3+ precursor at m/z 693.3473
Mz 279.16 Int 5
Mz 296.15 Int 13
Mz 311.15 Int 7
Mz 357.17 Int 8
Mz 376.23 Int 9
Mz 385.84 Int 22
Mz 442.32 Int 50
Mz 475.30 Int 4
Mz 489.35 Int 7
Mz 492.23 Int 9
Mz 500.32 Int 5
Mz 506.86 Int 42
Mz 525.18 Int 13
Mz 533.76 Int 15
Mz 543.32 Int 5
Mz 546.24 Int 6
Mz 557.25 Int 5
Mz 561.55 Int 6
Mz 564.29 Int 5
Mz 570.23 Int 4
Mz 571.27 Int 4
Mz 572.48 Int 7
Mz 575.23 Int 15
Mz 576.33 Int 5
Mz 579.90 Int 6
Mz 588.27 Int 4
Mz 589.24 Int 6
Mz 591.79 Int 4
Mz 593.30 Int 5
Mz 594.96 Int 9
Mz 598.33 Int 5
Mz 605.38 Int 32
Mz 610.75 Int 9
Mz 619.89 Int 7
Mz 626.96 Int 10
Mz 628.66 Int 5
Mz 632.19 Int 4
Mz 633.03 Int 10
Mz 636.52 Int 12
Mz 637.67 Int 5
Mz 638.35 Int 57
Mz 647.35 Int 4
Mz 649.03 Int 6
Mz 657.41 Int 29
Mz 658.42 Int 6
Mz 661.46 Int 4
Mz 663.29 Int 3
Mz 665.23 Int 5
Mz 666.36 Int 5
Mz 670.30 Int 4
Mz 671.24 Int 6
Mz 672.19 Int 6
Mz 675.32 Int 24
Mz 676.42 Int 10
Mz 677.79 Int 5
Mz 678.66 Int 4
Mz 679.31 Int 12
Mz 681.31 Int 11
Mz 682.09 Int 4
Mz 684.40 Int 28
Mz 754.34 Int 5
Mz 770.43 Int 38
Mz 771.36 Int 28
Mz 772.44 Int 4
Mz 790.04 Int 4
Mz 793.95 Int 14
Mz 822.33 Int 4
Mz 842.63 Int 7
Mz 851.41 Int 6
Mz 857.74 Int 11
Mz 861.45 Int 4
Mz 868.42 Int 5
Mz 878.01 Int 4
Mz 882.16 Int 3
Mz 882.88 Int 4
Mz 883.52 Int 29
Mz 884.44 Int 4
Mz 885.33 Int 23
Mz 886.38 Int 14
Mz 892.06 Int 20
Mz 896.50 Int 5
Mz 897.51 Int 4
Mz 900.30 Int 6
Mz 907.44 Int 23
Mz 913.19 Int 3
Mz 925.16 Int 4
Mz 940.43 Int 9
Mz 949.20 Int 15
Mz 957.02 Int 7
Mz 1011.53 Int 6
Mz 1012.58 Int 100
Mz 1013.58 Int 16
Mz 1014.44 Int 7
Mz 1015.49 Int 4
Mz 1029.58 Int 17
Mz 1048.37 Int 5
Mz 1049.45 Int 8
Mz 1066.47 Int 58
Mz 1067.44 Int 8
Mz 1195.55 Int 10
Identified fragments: 296.15 = y2, 442.32 = b6++, 492.23 = y4, 506.86 = b7++, 543.32 = b3, 657.41 = b4, 658.42 = b4 iso1, 679.31 = b10++, 770.43 = b5, 793.95 = b12++, 822.33 = y7, 883.52 = b6, 884.44 = b6 iso1, 892.06 = b14++, 949.20 = b15++, 1012.58 = b7, 1013.58 = b7 iso1, 1049.45 = y9-NH3, 1066.47 = y9, 1067.44 = y9 iso1, 1195.55 = y10
Peptide matches:
1) (tmt)-EAINLLEPM(ox)TNDPVNY: very high
Mods: a TMT 6/10/11-plex tag on the N-terminus and oxidation on M9
Molecular formula: C88[13C]4H145N20[15N]O31S
Theoretical neutral mass: 2077.0241 Da
Intensity explained: 41%
Termini: one end was not made by the enzyme

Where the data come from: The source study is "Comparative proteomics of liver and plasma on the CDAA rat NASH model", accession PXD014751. The specimen is from Rattus norvegicus. Conditions of this sample: strain: Han Wistar (RjHan:WI); time: 12 weeks on diet; diet: CDAA and CSAA animals mixed in one TMT plex. The digest was prepared with trypsin. Which instrument and fragmentation? Orbitrap Fusion Lumos and CID. MS2 resolution: low (0.5 m/z tolerance).